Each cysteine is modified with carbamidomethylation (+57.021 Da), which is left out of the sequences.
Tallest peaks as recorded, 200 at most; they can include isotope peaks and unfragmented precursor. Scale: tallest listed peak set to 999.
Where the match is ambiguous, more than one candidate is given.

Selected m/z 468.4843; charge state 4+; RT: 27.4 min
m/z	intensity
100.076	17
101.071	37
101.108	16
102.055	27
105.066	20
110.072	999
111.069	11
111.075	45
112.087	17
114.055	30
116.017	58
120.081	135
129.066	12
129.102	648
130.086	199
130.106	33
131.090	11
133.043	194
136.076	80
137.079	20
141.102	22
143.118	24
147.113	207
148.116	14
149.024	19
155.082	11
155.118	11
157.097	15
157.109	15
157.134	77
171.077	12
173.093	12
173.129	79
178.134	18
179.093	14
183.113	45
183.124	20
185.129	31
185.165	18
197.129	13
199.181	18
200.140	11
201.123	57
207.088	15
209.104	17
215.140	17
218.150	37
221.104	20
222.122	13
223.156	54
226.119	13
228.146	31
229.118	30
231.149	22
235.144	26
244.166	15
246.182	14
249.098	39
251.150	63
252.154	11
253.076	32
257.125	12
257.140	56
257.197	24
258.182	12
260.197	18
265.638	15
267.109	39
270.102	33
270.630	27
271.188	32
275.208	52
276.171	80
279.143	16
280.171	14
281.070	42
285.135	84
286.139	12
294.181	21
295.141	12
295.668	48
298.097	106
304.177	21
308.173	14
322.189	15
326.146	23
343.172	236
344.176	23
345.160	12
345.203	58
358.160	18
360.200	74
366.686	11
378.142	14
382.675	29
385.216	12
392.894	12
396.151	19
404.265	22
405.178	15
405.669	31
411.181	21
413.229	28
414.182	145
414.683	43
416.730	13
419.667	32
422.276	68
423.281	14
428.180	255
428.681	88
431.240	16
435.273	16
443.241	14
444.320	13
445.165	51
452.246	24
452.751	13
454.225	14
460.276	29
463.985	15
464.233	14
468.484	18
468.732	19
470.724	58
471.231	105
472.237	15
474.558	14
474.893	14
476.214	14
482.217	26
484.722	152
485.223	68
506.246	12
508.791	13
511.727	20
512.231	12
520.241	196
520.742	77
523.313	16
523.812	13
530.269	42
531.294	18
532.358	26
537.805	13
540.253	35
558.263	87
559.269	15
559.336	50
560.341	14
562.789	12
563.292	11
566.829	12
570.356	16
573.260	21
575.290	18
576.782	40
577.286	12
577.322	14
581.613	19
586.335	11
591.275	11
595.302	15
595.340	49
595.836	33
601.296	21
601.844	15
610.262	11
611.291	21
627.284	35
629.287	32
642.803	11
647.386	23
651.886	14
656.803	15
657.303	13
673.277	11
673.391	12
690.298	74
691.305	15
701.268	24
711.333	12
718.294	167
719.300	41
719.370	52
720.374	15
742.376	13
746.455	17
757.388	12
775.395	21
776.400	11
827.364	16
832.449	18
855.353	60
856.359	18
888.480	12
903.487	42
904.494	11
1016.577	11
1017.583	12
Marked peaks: y1 +K = 147.11, y2 +K = 275.21, y3 +F = 422.28, y4 +H = 559.34, y4(2+) = 280.17, y5 +C = 719.37, y6 +I = 832.45, y6(2+) = 416.73, y7 +A = 903.49, y7(2+) = 452.25, y8 +L = 1016.58, y8(2+) = 508.79, y9(2+) +H = 577.32, y9(3+) = 385.22, b2 +RA = 228.15, b3 +D = 343.17, b4 +Q = 471.23, b5 +S = 558.26, b6 +C = 718.29, b7 +H = 855.35, b7(2+) = 428.18, b8(2+) +L = 484.72, b9(2+) +A = 520.24, b10(2+) +I = 576.78, b11(2+) +C = 656.80, y1-H2O = 129.10, y1-NH3 = 130.09, y2-H2O = 257.20, y2-NH3 = 258.18, y3-H2O = 404.27, b3-NH3 = 326.15, b5-H2O = 540.25, b5-H2O(2+) = 270.63, b6-NH3 = 701.27, b7-NH3(2+) = 419.67, b8-NH3(2+) = 476.21, b9-NH3(2+) = 511.73, a5 = 530.27, a6 = 690.30, precursor-H2O(4+) = 463.99, precursor(4+) = 468.48, int. LA-CO = 157.13, int. LA = 185.13, int. HL-CO = 223.16, int. HL = 251.15, int. HF-CO = 257.14, int. CH-CO = 270.10, int. FK = 276.17, int. HF = 285.14, int. CH = 298.10, int. HLA = 322.19, int. AIC = 345.16, int. CHL = 411.18, int. HFK = 413.23, int. HLAI = 435.27, int. CHF = 445.17, int. CHLA = 482.22, int. CHFK = 573.26, imm Q = 101.07, imm K = 101.11, imm H = 110.07, imm R-NH3 = 112.09, imm F = 120.08, imm C(cam) = 133.04, imm H iso1 = 111.08, y1-H2O iso1 = 130.11, y1-NH3 iso1 = 131.09, y1 iso1 = 148.12, int. HL iso1 = 252.15, int. HF iso1 = 286.14, b3 iso1 = 344.18, y3 iso1 = 423.28, b7(2+) iso1 = 428.68, y7(2+) iso1 = 452.75, precursor-H2O(4+) iso1 = 464.23, precursor(4+) iso1 = 468.73, b4 iso1 = 472.24, b8(2+) iso1 = 485.22, b9-NH3(2+) iso1 = 512.23, b9(2+) iso1 = 520.74, b5 iso1 = 559.27, y4 iso1 = 560.34, b10(2+) iso1 = 577.29, b11(2+) iso1 = 657.30, a6 iso1 = 691.31, b6 iso1 = 719.30, y5 iso1 = 720.37, b7 iso1 = 856.36, y7 iso1 = 904.49, y8 iso1 = 1017.58
Candidate sequences: {"RADQSCHLAICHFKK": "confident, 99%"}
Formula: C79H127N27O22S2
Precursor mass error: -0.5 ppm
Bond coverage: 13 of 14
Protein match: Interferon induced protein with tetratricopeptide repeats 1B like 2 (Ifit1bl2, Q3U687)
Observed mass: 1869.908 Da
Order not fixed by the main ion series: R1-A2

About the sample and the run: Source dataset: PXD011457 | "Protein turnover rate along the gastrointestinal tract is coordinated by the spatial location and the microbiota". Sample source (organism): Mus musculus. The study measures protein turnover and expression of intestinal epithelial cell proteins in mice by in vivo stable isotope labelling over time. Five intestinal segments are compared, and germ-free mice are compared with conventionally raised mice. Recorded for this sample: fraction: SAX fraction pH 11. The enzyme used for digestion was trypsin. Fragmentation was done with HCD.